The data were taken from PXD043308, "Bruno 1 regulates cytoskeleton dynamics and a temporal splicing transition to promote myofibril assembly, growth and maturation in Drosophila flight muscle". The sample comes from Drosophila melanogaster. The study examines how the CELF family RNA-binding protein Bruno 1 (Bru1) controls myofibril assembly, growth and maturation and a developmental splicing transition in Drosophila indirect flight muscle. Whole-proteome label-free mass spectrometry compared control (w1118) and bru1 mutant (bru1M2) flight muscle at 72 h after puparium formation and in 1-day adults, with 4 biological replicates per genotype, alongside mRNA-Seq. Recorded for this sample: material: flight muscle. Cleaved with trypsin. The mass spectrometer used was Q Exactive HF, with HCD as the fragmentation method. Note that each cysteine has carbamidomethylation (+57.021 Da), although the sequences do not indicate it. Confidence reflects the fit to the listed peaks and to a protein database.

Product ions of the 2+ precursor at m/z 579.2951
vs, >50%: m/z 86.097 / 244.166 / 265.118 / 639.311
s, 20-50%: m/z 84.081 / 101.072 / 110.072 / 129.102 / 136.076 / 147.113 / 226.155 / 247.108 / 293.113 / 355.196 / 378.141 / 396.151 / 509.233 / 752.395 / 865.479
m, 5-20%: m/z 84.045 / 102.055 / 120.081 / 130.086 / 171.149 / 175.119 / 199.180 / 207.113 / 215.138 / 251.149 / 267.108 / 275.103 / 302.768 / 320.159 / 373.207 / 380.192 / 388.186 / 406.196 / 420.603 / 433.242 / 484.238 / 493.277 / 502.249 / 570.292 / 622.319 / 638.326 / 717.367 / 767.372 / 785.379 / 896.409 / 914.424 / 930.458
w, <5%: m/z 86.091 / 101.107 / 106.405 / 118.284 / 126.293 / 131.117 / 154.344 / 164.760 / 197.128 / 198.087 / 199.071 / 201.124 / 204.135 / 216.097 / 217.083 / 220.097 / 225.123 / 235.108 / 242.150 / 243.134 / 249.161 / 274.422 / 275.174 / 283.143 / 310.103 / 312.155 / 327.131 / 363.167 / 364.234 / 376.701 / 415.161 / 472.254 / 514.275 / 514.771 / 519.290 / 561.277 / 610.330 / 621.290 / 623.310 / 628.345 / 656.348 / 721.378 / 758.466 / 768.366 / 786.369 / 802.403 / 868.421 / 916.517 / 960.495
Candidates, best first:
1) EYLLHEEPK: secure
Monoisotopic mass: 1156.5764 Da; Matched intensity: 76%; Order taken from the database: none
Annotated peaks:
- imm L/I, 86.097
- y2, 244.166
- a2, 265.118
- y5, 639.311
- b2, 293.113
- imm H, 110.072
- y1-18, 129.102
- imm Y, 136.076
- internal-HEE, 396.151
- imm K-17, 84.081
- y6, 752.395
- y1, 147.113
- y7, 865.479
- internal-LHEE, 509.233
- y3-18, 355.196
- y2-18, 226.155
- internal-HEE-18, 378.141
- b7-18, 896.409
- imm E-18, 84.045
- internal-HE, 267.108
- y5(2+), 320.159
- y1-17, 130.086
- b3, 406.196
- y4, 502.249
- a1, 102.055
- b2-18, 275.103
- b3-18, 388.186
- b5-18, 638.326
- b7, 914.424
- precursor-18(2+), 570.292
- y7(2+), 433.242
- internal-LH, 251.149
- b6-18, 767.372
- y4-18, 484.238
- internal-LHE, 380.192
- y3, 373.207
- b6, 785.379
- internal-LLHE, 493.277
- y6(2+), 376.701
- y5-18, 621.290
- b5, 656.348
- internal-LLH, 364.234
- imm K, 101.107
- y8(2+), 514.771
- a5, 628.345